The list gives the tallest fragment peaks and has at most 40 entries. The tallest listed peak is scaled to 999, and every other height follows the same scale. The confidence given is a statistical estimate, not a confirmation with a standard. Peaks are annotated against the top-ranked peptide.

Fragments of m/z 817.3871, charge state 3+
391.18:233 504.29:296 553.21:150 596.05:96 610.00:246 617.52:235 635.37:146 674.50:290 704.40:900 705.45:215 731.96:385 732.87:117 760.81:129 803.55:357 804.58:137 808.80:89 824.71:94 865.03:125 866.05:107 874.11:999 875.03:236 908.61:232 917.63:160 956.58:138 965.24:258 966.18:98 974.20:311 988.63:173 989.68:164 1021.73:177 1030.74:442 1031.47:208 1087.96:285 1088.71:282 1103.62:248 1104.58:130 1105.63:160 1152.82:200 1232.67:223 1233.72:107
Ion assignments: y3 391.18, y4 504.29, b9^2+ 553.21, b10^2+ 610.00, b5 635.37, b11^2+ 674.50, y6 704.40, y6 isotope 705.45, b12^2+ 731.96, b13^2+ 760.81, y7 803.55, y7 isotope 804.58, b14^2+ 824.71, b15-H2O^2+ 865.03, b15^2+ 874.11, y16^2+ or b16-H2O^2+ 908.61, b16^2+ 917.63, b17^2+ 974.20, y9 988.63, b18-H2O^2+ or y18-H2O^2+ 1021.73, b18^2+ or y18^2+ 1030.74, b19^2+ 1087.96, y10 1103.62, y10 isotope 1104.58, b9 1105.63, b20^2+ 1152.82, y11 1232.67, y11 isotope 1233.72
Peptide call: VYKEDPEEDIEDGQVSILDEK - 99%
Mods: none | Monoisotopic mass: 2449.1384 Da | Backbone bonds with an ion: 13 of 20 | Source protein: DNA gyrase subunit A (gyrA, A0AAC9QRL4) | Protein's organism: Eubacterium limosum | Measured neutral mass: 2449.139 Da

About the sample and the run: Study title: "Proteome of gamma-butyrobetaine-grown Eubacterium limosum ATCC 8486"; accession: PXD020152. Derived from Eubacterium limosum. Sample details: strain: ATCC 8486; genome: CP019962.1; material: cells; treatment: gamma-butyrobetaine as growth substrate; dose: 50 mM; medium: defined anaerobic low salt medium. The peptides come from proteins digested with trypsin. The instrument in this experiment was Orbitrap Fusion. Fragment masses are of low resolution, good to about 0.5 m/z.